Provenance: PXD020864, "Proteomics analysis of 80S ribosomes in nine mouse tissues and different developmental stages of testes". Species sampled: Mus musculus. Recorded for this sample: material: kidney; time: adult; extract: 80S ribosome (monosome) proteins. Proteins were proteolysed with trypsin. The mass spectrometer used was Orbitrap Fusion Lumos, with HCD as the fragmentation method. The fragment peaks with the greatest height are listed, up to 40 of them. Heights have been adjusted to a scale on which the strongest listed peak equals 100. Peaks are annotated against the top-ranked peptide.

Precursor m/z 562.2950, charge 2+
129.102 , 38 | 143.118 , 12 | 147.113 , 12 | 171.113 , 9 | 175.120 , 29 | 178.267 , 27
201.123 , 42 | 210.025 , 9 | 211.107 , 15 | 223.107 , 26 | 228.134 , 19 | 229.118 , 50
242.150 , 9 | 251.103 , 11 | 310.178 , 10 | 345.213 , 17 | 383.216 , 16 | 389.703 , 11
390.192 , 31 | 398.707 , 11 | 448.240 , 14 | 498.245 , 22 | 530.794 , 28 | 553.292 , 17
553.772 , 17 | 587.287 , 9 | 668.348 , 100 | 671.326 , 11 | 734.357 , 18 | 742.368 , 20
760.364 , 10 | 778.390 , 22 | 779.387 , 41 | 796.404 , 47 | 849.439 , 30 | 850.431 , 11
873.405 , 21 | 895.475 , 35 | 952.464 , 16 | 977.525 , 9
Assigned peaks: 175.120 (y1+ +R) | 383.216 (y3+ +AH) | 498.245 (y4+ +D) | 668.348 (y6+ +GI) | 796.404 (y7+ +Q) | 398.707 (y7++) | 895.475 (y8+ +V) | 448.240 (y8++) | 229.118 (b2+ +EV) | 778.390 (y7-H2O+) | 779.387 (y7-NH3+) | 389.703 (y7-H2O++) | 390.192 (y7-NH3++) | 977.525 (y9-NH3+) | 211.107 (b2-H2O+) | 310.178 (b3-H2O+) | 201.123 (a2+) | 553.292 (precursor-H2O++) | 143.118 (int GI-CO) | 171.113 (int GI) | 228.134 (int VQ)
Peptide: EVVQGIDAHR
Certainty: 0.99
Alternative assignments: none close
Modified residues: none
Elemental formula: C47H78N16O16
Calculated mass: 1122.5782 Da
Share of listed intensity explained: 62%
Backbone bonds with an ion: 6 of 9
Source protein: FGGY carbohydrate kinase domain-containing protein (Fggy, A2AJL3)
Protein's organism: Mus musculus
Precursor neutral mass: 1122.575 Da